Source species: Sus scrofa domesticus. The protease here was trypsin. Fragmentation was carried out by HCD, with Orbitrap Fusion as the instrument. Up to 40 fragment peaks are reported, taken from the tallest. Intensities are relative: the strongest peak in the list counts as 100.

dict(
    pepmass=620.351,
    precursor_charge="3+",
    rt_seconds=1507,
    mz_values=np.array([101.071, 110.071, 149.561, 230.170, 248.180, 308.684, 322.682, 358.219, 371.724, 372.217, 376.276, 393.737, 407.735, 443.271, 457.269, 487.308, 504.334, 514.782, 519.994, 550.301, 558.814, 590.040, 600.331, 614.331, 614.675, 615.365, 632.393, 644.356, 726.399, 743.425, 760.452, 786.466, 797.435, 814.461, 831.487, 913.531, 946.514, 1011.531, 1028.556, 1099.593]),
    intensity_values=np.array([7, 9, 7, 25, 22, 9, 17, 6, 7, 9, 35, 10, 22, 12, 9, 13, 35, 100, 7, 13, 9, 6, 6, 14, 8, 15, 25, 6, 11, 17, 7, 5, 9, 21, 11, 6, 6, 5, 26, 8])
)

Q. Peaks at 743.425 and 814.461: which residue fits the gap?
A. A residue mass of 71.037, that of alanine (A), matches the observed gap of 71.036.

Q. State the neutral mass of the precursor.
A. By the relation M = (m/z − 1.00728) × 3, M is 1858.031 Da.

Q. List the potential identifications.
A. [+229.1629]-REEVAVDAQQQK[+229.1629]
Reliability: 99%
Also possible: none

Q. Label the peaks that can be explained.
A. imm. Q 101.071, intact tag 230.170, b(3)++ 322.682, b(4)++ 372.217, y(1) 376.276, b(5)++ 407.735, b(6)++ 457.269, y(2)-NH3 487.308, y(2) 504.334, b(7)++ 514.782, b(8)++ 550.301, y(8)++ 558.814, b(9)++ 614.331, precursor-NH3+++ 614.675, y(3)-NH3 615.365, y(3) 632.393, b(3) 644.356, b(4)-NH3 726.399, b(4) 743.425, y(4) 760.452, a(5) 786.466, b(5)-NH3 797.435, b(5) 814.461, y(5) 831.487, b(6) 913.531, y(6) 946.514, b(7)-NH3 1011.531, b(7) 1028.556, b(8) 1099.593

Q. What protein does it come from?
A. Plectin (A0A8D0NHE9), residues 2166 to 2177 (not unique: other genes encoding it, 23).

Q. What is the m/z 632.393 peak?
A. The peak at m/z 632.393 is the ion y(3), which here means the last 3 residues (QQK), charge 1+.

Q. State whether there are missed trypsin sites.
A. No cut occurred after R1, so the count is 1.

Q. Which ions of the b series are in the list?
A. b3, b4, b5, b6, b7, b8 and b9.